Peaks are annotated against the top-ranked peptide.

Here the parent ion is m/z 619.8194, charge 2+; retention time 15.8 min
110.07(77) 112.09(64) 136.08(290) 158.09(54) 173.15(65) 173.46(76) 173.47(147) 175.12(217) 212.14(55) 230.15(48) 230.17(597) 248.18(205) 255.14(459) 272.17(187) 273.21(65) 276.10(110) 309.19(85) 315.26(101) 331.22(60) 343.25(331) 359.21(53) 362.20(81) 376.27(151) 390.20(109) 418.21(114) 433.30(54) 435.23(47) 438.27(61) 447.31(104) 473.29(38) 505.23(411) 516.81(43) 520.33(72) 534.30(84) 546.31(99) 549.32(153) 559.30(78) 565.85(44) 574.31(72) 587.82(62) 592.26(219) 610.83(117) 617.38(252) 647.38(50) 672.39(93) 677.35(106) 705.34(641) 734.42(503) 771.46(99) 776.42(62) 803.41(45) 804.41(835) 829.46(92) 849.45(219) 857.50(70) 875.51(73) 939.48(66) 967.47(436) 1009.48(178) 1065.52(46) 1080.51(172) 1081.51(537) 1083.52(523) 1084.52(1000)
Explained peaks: immonium R-NH3 112.09, immonium Y 136.08, y1-NH3 158.09, y1 175.12, tag ion 230.17, y2-NH3 255.14, y2 272.17, a1 362.20, b1 390.20, y3-NH3 418.21, y3 435.23, b2 505.23, y4 534.30, b3 592.26, a4 677.35, b4 705.34, y6 734.42, a5 776.42, b5 804.41, y7 849.45, a6 939.48, b6 967.47
Sequence: [TMT6plex]-C[Carbamidomethyl]DSIVYPR (prob. 0.90)
Mods: a TMT 6/10/11-plex tag on the N-terminus and carbamidomethylation on C1 | Explained intensity: 50% | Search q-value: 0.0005 | Organism: Chaetomium thermophilum | Precursor neutral mass: 1237.624 Da | Residues whose order the peaks leave open: none

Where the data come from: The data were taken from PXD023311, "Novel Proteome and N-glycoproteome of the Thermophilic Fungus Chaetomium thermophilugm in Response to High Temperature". Sample: Thermochaetoides thermophila. Experimental condition: strain: CGMCC 3.17990; material: mycelium; medium: CCM medium; time: 3 days growth; temperature: 30, 50 and 55 °C mixed in one TMT set; fraction: 2. The proteins were cleaved with trypsin. Fragmentation: HCD; instrument: Q Exactive Plus.